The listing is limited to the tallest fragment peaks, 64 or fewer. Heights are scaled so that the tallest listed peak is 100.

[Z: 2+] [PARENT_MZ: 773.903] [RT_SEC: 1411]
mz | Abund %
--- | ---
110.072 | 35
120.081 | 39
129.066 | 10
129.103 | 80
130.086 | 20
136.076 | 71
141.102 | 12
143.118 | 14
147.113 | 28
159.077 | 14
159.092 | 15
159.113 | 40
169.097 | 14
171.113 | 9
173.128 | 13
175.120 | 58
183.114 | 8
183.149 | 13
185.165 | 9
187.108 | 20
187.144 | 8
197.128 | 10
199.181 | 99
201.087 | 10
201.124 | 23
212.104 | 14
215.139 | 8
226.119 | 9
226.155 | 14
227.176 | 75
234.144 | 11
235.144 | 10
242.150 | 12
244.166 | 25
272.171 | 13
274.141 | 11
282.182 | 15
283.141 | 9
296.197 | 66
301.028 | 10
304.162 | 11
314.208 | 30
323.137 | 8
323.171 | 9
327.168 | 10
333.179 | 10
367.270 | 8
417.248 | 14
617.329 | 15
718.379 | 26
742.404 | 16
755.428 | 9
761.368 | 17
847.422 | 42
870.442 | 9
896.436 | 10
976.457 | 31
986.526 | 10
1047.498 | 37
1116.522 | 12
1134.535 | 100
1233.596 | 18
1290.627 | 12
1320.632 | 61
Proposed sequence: ILSVSAEETAEIER
Reliability: very strong
Calculated monoisotopic mass: 1545.7886 Da
Explained intensity: 56%
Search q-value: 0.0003
Protein match: Lipoprotein (NITMOv2_3711, A0A0K2GGL1)
Species: Nitrospira moscoviensis
Neutral mass: 1545.791 Da
Stretches of unproven order: A10-E11
Interpreted peaks: {"y1+": 175.12, "y2+": 304.16, "y3+": 417.25, "y5+": 617.33, "y6+": 718.38, "y7+": 847.42, "y8+": 976.46, "y9+": 1047.50, "y10+": 1134.54, "y11+": 1233.60, "y12+": 1320.63, "b2+": 227.18, "b3+": 314.21, "y10-H2O+": 1116.52, "b3-H2O+": 296.20, "a2+": 199.18, "internal SA": 159.08, "internal SV-CO": 159.11, "internal SV-H2O": 169.10, "internal LS-CO": 173.13, "internal LS-H2O": 183.11, "internal SV": 187.11, "internal AE": 201.09, "internal LS": 201.12, "internal SVS": 274.14}

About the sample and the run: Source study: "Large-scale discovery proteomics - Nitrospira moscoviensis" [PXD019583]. The origin of the sample is Nitrospira moscoviensis. The sample: strain: M-1; genome: NZ_CP011801.1; material: cells; medium: NOB mineral salts medium with nitrite; setting: membrane bioreactor, steady state; extract: membrane protein fraction (DDM solubilised). The proteins underwent trypsin digestion. Mass spectrometer used: Q Exactive.